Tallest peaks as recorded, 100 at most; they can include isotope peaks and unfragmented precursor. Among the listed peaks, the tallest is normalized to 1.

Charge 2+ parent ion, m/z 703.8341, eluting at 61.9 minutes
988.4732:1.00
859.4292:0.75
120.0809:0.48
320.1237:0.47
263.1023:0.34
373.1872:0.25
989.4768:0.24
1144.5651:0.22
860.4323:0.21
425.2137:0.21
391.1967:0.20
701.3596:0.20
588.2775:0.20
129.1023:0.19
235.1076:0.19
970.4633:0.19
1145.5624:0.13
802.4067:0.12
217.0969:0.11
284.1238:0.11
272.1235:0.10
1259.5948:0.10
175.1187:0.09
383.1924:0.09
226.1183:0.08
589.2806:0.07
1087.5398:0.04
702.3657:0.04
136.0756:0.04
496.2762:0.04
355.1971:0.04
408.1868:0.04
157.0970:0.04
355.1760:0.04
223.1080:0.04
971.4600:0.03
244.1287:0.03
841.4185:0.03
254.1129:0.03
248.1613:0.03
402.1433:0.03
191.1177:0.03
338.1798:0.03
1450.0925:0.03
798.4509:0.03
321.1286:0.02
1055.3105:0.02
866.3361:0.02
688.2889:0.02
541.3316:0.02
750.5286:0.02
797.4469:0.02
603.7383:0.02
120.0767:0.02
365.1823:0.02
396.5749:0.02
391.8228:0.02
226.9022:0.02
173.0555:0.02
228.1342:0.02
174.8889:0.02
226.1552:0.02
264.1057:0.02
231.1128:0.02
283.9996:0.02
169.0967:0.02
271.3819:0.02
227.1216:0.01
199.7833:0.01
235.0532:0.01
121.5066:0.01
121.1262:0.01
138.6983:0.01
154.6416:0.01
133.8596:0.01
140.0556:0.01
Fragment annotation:
120.0809  imm F
129.1023  GV-CO internal
136.0756  imm Y
157.0970  GV internal
173.0555  DG internal
175.1187  y1+
235.1076  a2+
263.1023  b2+
264.1057  b2+ isotope
272.1235  DGV internal
320.1237  b3+
321.1286  b3+ isotope
338.1798  y2+
408.1868  y3-NH3+
425.2137  y3+
588.2775  y4+
589.2806  y4+ isotope
688.2889  b7-H2O+
701.3596  y5+
702.3657  y5+ isotope
802.4067  y6+
841.4185  y7-H2O+
859.4292  y7+
860.4323  y7+ isotope
970.4633  y8-H2O+
971.4600  y8-H2O+ isotope
988.4732  y8+
989.4768  y8+ isotope
1087.5398  y9+
1144.5651  y10+
1145.5624  y10+ isotope
1259.5948  y11+
Rank 1: FDGVEGTLYSYR
ID confidence: 99%
Modifications: none
Molecular formula: C64H91N15O21
Calculated monoisotopic mass: 1405.6514 Da
Precursor mass error: +1.6 ppm
Intensity explained: 78%
From protein: Elongation factor Ts (tsf, A0A2K8UCL3)
Location: 148-159
Species: Candidatus Thiodictyon
Neutral mass: 1405.654 Da
Order taken from the database: none

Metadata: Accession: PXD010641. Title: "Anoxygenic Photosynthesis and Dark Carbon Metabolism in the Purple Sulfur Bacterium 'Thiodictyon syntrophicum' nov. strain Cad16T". Organism(s): Candidatus Thiodictyon syntrophicum str. Cad16. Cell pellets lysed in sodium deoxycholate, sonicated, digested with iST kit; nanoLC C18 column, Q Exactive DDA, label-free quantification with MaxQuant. Sample conditions: strain: Cad16T; genome: GCA_002813775.1; material: cells from in situ dialysis bag culture; medium: autotrophic Pfennig's medium II; setting: Lake Cadagno chemocline, in situ. enzyme=trypsin. Peptides were fragmented with HCD and the spectra were recorded on Q Exactive.